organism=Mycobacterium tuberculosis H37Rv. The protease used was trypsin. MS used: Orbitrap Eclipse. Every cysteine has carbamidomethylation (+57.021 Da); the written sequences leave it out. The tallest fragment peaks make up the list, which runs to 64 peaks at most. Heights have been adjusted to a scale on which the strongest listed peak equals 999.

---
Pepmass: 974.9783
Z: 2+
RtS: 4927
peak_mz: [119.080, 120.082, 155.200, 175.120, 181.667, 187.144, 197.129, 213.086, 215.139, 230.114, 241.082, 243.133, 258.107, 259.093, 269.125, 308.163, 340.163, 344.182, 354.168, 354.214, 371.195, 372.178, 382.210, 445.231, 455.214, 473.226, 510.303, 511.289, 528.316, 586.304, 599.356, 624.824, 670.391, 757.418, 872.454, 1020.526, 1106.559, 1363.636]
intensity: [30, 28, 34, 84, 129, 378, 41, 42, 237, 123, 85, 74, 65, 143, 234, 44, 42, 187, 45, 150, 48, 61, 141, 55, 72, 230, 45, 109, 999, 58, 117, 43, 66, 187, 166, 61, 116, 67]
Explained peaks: 120.08 [imm F], 187.14 [a2], 197.13 [b2-H2O], 215.14 [b2], 230.11 [internal SAA], 241.08 [internal EE-H2O], 243.13 [internal LE], 258.11 [internal QE], 259.09 [internal EE], 269.13 [internal PGN], 340.16 [internal APGN], 344.18 [b3], 354.17 [internal LEE-H2O], 371.20 [internal EIQ], 372.18 [internal LEE], 382.21 [internal PGNI], 445.23 [a4], 455.21 [b4-H2O], 473.23 [b4], 511.29 [y5-NH3], 528.32 [y5], 586.30 [b5], 599.36 [y6], 670.39 [y7], 757.42 [y8], 872.45 [y9], 1106.56 [y11], 1363.64 [y13]
Putative peptide: TLEEIQESFN(+0.98)SAAPGNIK, confident, 99%
Modified residues: deamidation on N10 | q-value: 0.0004 | Precursor neutral mass: 1947.942 Da | Residues whose order the peaks leave open: T1-L2, Q6-E7, S8-F9, P14-K18